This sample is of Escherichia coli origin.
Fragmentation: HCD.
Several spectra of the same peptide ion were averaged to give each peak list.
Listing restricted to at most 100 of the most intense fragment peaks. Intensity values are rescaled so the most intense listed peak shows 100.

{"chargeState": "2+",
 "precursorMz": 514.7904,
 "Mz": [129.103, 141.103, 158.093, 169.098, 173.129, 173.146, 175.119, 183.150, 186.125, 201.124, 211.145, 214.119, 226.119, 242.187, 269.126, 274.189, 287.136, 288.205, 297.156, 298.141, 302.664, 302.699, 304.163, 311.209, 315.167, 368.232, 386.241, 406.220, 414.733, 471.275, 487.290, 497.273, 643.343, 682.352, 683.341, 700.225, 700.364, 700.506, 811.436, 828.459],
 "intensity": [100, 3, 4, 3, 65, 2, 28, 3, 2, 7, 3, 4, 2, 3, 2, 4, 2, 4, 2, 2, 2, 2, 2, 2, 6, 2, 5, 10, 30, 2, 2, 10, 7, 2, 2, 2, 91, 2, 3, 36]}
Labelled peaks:
175.119 y1 +R
304.163 y2 +E
643.343 y5 +EPL
700.364 y6 +G
828.459 y7 +K
414.733 y7(2+)
471.275 y8(2+) +L
201.124 b2 +SL
386.241 b4 +KG
158.093 y1-17
287.136 y2-17
682.352 y6-18
683.341 y6-17
811.436 y7-17
406.220 y7-17(2+)
311.209 b3-18
368.232 b4-18
497.273 b5-18
173.129 a2
183.150 int PL-28
186.125 int KG
211.145 int PL
242.187 int LK
297.156 int KGE-18
315.167 int KGE
Possible sequences:
1. SLKGEPLER (prob. 0.99)
Mods: none | Molecular formula: C44H77N13O15 | Calculated monoisotopic mass: 1027.5662 Da | Share of listed intensity explained: 71% | Backbone bonds with an ion: 6 of 8 | Order taken from the database: E5-L7